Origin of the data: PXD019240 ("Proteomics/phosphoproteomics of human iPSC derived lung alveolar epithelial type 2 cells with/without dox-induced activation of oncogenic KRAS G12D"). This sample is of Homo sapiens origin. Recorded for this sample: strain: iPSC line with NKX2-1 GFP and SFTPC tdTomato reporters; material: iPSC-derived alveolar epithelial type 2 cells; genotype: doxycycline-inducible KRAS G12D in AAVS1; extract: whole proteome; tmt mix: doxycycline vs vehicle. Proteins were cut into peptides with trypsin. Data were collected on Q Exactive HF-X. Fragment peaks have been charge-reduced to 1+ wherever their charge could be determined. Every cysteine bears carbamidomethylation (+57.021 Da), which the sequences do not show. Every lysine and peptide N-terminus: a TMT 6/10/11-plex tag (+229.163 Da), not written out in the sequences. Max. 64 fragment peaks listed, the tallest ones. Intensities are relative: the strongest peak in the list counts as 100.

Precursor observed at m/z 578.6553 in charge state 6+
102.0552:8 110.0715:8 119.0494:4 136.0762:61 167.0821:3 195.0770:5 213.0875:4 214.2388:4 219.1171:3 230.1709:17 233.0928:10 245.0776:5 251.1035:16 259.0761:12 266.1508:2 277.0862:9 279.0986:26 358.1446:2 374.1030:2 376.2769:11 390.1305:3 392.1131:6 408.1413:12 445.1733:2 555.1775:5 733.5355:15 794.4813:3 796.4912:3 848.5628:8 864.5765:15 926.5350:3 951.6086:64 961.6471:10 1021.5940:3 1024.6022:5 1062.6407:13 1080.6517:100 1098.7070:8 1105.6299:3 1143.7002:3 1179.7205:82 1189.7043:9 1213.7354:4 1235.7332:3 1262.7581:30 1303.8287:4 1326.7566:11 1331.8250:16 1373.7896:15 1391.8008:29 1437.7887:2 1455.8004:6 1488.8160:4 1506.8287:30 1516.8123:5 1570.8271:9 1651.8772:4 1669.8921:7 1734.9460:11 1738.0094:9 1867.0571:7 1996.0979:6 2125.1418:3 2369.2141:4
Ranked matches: {"ERPPPPAKPPPDEEEEDHIDKK": 0.90}
PTMs: only the fixed ones
Molecular formula: C143[13C]16H252N34[15N]4O47
Monoisotopic mass: 3465.8915 Da
Intensity explained: 17%
Bonds covered: 11 of 21
Source protein: Ankyrin repeat and SAM domain-containing protein 1A (ANKS1A, Q92625)
Neutral mass: 3465.888 Da
Residues the ladder does not order: E1-K8, P9-D12
Assigned peaks:
- y1, 376.2769
- y2, 733.5355
- y3, 848.5628
- y4, 961.6471
- y5, 1098.7070
- y6, 1213.7354
- b8, 1331.8250
- b12, 1738.0094
- b13, 1867.0571
- b14, 1996.0979
- b15, 2125.1418
- b17, 2369.2141
- a8, 1303.8287
- Imm-E, 102.0552
- Imm-H, 110.0715
- whole tag, 230.1709